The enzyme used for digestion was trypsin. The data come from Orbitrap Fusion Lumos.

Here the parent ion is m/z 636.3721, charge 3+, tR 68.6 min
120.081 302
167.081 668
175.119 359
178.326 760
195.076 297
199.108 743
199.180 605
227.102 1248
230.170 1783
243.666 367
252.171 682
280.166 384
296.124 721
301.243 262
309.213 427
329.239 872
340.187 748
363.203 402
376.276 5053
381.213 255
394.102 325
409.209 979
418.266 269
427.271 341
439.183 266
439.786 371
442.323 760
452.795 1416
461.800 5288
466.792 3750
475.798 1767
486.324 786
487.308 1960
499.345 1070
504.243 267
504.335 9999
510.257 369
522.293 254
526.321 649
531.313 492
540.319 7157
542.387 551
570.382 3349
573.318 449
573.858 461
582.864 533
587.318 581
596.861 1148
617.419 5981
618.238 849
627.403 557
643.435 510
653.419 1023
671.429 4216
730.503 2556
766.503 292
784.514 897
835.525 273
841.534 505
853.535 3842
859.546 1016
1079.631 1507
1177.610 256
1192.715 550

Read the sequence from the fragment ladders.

The precursor is at m/z 636.3721, its charge is 3+, and its neutral mass is 1906.094 Da.

y series from the C-terminal end, starting value H2O + H+ (19.018):
y1 376.276: +357.258 = K(+229.16)
y2 504.335: +128.059 = Q
y3 617.419: +113.084 = L/I
y4 730.503: +113.084 = L/I
y5 859.546: +129.043 = E
Interval from the last y ion to the full peptide (MH+): 1047.56 = a gap, not read here

b series, N-terminal end first, starting from the mass of a proton (1.007):
b1 329.239: +328.232 = V with the terminal +229.16
b2 442.323: +113.084 = L/I
b3 499.345: +57.022 = G
b4 570.382: +71.037 = A
b5 671.429: +101.047 = T
b6 784.514: +113.085 = L/I
b ion 1177.610: +393.096 = a gap, not read here

Between the cleavages of b 784.514 and y 859.546, by the precursor mass: 264.05 = a gap, not read here

So far the sequence reads (tmt)-VLGATL{264.05}ELLQK(tmt), with masses in place of the unread parts. Leu and Ile weigh the same, so both are written L.

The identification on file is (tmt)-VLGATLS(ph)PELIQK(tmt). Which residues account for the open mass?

S(ph)P accounts for the 264.05 gap (calc. 264.051).
The peptide's calculated mass is 1906.095 Da.

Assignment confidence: secure
Matched peaks: {"199.108": "PE-CO internal", "227.102": "PE internal", "230.170": "tag ion", "301.243": "a1+", "309.213": "y3++", "329.239": "b1+", "340.187": "PEL internal", "376.276": "y1+", "394.102": "S(ph)PE internal", "442.323": "b2+", "486.324": "y2-H2O+", "487.308": "y2-NH3+", "499.345": "b3+", "504.335": "y2+", "542.387": "a4+", "570.382": "b4+", "617.419": "y3+", "643.435": "a5+", "653.419": "b5-H2O+", "671.429": "b5+", "730.503": "y4+", "766.503": "b6-H2O+", "784.514": "b6+", "841.534": "y5-H2O+", "853.535": "b7-H3PO4+", "859.546": "y5+", "1079.631": "b9-H3PO4+", "1177.610": "b9+", "1192.715": "b10-H3PO4+"}